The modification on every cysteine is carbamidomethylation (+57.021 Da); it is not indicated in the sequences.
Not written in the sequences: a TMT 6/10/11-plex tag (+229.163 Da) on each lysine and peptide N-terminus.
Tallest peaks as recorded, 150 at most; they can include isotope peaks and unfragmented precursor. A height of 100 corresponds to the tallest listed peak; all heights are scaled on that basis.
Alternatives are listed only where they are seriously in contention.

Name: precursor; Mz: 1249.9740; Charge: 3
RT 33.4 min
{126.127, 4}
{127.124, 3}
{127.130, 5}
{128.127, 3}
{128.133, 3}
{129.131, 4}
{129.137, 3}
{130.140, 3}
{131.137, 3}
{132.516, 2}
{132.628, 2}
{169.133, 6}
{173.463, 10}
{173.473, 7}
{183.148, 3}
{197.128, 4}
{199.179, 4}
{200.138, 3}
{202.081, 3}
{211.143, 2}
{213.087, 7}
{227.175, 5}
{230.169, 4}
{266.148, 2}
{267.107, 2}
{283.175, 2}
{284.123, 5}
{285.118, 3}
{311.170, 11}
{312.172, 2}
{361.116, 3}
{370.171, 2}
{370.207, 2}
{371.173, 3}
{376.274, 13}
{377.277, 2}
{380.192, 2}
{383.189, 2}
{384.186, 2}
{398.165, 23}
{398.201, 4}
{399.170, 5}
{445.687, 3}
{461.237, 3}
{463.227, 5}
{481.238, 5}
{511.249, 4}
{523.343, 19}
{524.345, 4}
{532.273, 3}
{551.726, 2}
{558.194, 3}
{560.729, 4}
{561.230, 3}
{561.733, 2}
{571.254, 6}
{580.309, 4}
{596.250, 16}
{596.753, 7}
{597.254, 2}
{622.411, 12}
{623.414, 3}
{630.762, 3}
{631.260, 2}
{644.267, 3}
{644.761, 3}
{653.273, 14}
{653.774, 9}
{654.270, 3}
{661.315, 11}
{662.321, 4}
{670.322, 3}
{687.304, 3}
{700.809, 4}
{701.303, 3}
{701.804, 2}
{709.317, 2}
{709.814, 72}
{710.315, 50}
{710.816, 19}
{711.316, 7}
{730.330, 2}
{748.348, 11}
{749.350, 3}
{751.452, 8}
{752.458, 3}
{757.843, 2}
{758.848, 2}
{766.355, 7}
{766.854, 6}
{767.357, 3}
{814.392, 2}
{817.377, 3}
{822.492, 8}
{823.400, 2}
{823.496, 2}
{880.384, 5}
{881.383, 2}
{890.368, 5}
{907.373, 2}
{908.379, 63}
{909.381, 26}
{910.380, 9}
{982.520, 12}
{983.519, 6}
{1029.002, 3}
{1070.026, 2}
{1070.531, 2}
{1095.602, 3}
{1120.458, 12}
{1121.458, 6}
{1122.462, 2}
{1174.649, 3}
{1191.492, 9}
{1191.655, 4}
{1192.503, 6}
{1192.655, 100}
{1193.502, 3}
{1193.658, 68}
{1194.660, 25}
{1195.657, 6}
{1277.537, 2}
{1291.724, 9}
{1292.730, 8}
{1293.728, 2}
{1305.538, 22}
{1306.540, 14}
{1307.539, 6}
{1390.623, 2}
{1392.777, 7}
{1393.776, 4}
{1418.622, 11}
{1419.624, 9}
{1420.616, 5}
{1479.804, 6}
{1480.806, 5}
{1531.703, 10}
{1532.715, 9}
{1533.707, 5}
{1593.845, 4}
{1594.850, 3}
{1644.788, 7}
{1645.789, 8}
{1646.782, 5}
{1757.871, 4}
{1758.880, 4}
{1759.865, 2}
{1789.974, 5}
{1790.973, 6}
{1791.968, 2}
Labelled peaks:
m/z 376.274: y1
m/z 523.343: y2
m/z 622.411: y3
m/z 751.452: y4
m/z 822.492: y5
m/z 982.520: y6
m/z 1095.602: y7
m/z 1192.655: y8
m/z 1291.724: y9
m/z 1392.777: y10
m/z 1479.804: y11
m/z 1593.845: y12
m/z 1789.974: y14
m/z 461.237: b2
m/z 532.273: b3
m/z 661.315: b4
m/z 748.348: b5
m/z 908.379: b6
m/z 1120.458: b8
m/z 1191.492: b9
m/z 1305.538: b10
m/z 1418.622: b11
m/z 1531.703: b12
m/z 1644.788: b13
m/z 1757.871: b14
m/z 1174.649: y8-H2O
m/z 730.330: b5-H2O
m/z 890.368: b6-H2O
m/z 880.384: a6
m/z 1277.537: a10
m/z 1390.623: a11
m/z 169.133: int PV-CO
m/z 183.148: int PI-CO
m/z 197.128: int PV
m/z 199.179: int IL-CO
m/z 202.081: int SN
m/z 211.143: int PI
m/z 213.087: int PD
m/z 227.175: int IL
m/z 284.123: int PDA
m/z 311.170: int NPV
m/z 361.116: int CAE
m/z 371.173: int PIC
m/z 398.165: int PDAN
m/z 398.201: int SNPV
m/z 511.249: int PDANI
m/z 571.254: int PICAE
m/z 670.322: int PICAEV
m/z 230.169: tag ion
m/z 126.127: tag reporter
m/z 127.124: tag reporter
m/z 127.130: tag reporter
m/z 128.127: tag reporter
m/z 128.133: tag reporter
m/z 129.131: tag reporter
m/z 129.137: tag reporter
m/z 130.140: tag reporter
m/z 131.137: tag reporter
m/z 312.172: int NPV M+1
m/z 377.277: y1 M+1
m/z 399.170: int PDAN M+1
m/z 524.345: y2 M+1
m/z 623.414: y3 M+1
m/z 662.321: b4 M+1
m/z 749.350: b5 M+1
m/z 752.458: y4 M+1
m/z 823.496: y5 M+1
m/z 881.383: a6 M+1
m/z 909.381: b6 M+1
m/z 910.380: b6 M+2
m/z 983.519: y6 M+1
m/z 1121.458: b8 M+1
m/z 1122.462: b8 M+2
m/z 1192.503: b9 M+1
m/z 1193.502: b9 M+2
m/z 1193.658: y8 M+1
m/z 1194.660: y8 M+2
m/z 1195.657: y8 M+3
m/z 1292.730: y9 M+1
m/z 1293.728: y9 M+2
m/z 1306.540: b10 M+1
m/z 1307.539: b10 M+2
m/z 1393.776: y10 M+1
m/z 1419.624: b11 M+1
m/z 1420.616: b11 M+2
m/z 1480.806: y11 M+1
m/z 1532.715: b12 M+1
m/z 1533.707: b12 M+2
m/z 1594.850: y12 M+1
m/z 1645.789: b13 M+1
m/z 1646.782: b13 M+2
m/z 1758.880: b14 M+1
m/z 1790.973: y14 M+1
m/z 1791.968: y14 M+2
Top hit: ACAESCPDANILIISNPVNSTVPICAEVFK (confidence 99%)
Modified residues: only the fixed ones
Mass error: -2.3 ppm
Intensity explained: 70%
Backbone bonds with an ion: 25 of 29
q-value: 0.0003
Residues whose order the peaks leave open: A1-C2, P7-D8, S15-N16, P17-V18

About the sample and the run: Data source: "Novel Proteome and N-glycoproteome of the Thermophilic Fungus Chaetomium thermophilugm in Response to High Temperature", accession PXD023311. The sample was sourced from Thermochaetoides thermophila. Experimental condition: strain: CGMCC 3.17990; material: mycelium; medium: CCM medium; time: 3 days growth; temperature: 30, 50 and 55 °C mixed in one TMT set; fraction: 7. Cleavage enzyme: trypsin. MS instrument: Q Exactive Plus | fragmentation: HCD.